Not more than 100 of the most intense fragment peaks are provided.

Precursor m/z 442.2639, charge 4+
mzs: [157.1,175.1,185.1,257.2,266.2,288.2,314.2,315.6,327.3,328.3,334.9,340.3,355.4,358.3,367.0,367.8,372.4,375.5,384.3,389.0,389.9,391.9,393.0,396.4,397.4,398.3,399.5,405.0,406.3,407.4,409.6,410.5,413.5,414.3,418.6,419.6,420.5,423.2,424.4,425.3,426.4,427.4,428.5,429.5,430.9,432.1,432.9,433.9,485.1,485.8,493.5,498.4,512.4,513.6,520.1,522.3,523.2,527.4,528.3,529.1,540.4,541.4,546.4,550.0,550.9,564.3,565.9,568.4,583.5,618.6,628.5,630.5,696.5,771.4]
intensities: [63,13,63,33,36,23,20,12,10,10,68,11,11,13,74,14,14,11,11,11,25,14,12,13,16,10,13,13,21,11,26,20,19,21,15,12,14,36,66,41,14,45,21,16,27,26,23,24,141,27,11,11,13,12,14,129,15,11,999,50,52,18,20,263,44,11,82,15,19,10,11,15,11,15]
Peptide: ALELLKPLLEDEKVR
Confidence: almost certain
PTMs: none
Elemental formula: C80H140N20O24
Precursor error: -4.8 ppm
Matched intensity: 59%
Bonds covered: 7 of 14
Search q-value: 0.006
Residues whose order the peaks leave open: P7-D11, E12-R15
Interpreted peaks: y_13(3+) (528.3), y_9(2+) (550.0), y_12(3+) (485.1), b_5-H2O or y_13-H2O(3+) (522.3), y_14(3+) (565.9), b_2 (185.1), b_5 (540.4), b_4 (427.4), y_4(2+) (266.2), b_3 (314.2), b_5 iso1 (541.4)

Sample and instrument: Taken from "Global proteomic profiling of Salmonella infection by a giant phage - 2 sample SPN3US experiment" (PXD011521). Proteins were subjected to digestion with trypsin. Instrument = LTQ Orbitrap Velos. Fragments were measured at unit resolution, so match them within 0.5 m/z.